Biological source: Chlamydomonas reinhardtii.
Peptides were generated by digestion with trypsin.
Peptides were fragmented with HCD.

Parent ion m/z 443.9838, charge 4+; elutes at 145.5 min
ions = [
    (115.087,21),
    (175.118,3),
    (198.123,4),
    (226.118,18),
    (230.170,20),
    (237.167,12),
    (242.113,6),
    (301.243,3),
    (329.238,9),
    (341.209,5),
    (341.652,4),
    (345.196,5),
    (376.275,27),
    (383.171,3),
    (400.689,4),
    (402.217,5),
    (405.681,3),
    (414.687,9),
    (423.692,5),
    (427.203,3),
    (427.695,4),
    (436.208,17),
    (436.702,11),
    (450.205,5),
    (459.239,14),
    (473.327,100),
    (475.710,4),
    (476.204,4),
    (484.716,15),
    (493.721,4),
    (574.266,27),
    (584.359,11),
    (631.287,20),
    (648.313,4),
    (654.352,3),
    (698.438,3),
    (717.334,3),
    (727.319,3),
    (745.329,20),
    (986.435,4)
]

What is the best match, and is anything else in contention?
[+229.1629]-DGGDGNTASAPQPK[+229.1629] - near certain

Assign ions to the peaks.
473.327,y2
574.266,b4
376.275,y1
230.170,whole tag
631.287,b5
745.329,b6
226.118,internal PQ
459.239,b3
237.167,y2 2+
584.359,y3-NH3
345.196,b1
402.217,b2
341.209,y4-NH3 2+
986.435,b9-H2O
198.123,internal PQ-CO
698.438,y4
717.334,a6
727.319,b6-H2O

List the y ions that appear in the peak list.
y1, y2 and y4.